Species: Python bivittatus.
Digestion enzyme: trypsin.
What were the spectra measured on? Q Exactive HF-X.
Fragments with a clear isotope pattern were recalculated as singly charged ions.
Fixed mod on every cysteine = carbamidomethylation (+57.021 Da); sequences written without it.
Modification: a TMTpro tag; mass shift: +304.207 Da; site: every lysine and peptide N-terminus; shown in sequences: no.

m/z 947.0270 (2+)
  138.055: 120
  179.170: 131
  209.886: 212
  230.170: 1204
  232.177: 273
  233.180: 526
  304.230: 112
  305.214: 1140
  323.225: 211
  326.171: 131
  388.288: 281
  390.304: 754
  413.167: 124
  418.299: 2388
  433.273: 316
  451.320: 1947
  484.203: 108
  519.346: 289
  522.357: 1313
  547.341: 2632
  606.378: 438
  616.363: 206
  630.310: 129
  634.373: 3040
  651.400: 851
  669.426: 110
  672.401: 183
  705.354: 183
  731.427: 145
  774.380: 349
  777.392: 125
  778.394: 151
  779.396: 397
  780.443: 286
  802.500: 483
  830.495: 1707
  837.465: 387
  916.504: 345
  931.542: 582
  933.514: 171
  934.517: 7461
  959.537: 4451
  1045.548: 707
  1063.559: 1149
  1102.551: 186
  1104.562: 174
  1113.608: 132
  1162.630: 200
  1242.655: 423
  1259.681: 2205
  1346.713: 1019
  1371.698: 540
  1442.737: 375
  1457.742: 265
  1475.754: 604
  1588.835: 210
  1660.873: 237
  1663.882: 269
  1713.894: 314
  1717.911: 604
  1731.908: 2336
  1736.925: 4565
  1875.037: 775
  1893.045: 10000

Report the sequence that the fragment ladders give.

Given a precursor m/z of 947.0270 and a charge of 2+, the neutral mass equals 1892.039 Da.

y ions in order from the C-terminus, measured from water plus a proton (19.018):
y1 451.320: +432.302 = K(+304.21)
y2 522.357: +71.037 = A
y3 651.400: +129.043 = E
y4 780.443: +129.043 = a gap consistent with E
y5 837.465: +57.022 = G
y6 934.517: +97.052 = P
y7 1063.559: +129.042 = E
y8 1162.630: +99.071 = V
y9 1259.681: +97.051 = P
y10 1346.713: +87.032 = S
y11 1475.754: +129.041 = E
Final y -> MH+: 417.29 = L/I with the terminal +304.21

b ladder from the N-terminus, baseline proton = 1.007:
b1 418.299: +417.292 = L/I with the terminal +304.21
b2 547.341: +129.042 = E
b3 634.373: +87.032 = S
b4 731.427: +97.054 = P
b5 830.495: +99.068 = V
b6 959.537: +129.042 = E
b8 1113.608: +154.071 = a gap that may be G + P (this step gives no order)
b9 1242.655: +129.047 = a gap consistent with E
b10 1371.698: +129.043 = E
b11 1442.737: +71.039 = A
The whole peptide (MH+ - H2O) lies 432.30 above the last b ion, matching K(+304.21)

Combined: LESPVEPG(129.047 Da)EAK. These steps give only the mass of each gap. L stands for leucine or isoleucine, which have the same mass.

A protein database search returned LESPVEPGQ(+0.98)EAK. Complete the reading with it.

- Q(+0.98): calculated 129.043, observed 129.047
Its calculated mass is 1892.039 Da, and the precursor gives 1892.039.

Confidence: very high, 99%
Peak labels:
precursor	1893.045
y6	934.517
b6	959.537
b3	634.373
b2	547.341
b1	418.299
y9	1259.681
y1	451.320
b5	830.495
y2	522.357
y7	1063.559
tag ion	305.214
y10	1346.713
y3	651.400
a1	390.304
y7-H2O	1045.548
y11	1475.754
a6	931.542
b10	1371.698
a5	802.500
a3	606.378
b9	1242.655
y5	837.465
b11	1442.737
y6-H2O	916.504
a2	519.346
y4	780.443
y11-H2O	1457.742
b3-H2O	616.363
y8	1162.630
b4	731.427
b8	1113.608
PVE internal	326.171
EPGQ(+0.98) internal	413.167
PGQ(+0.98)EA internal	484.203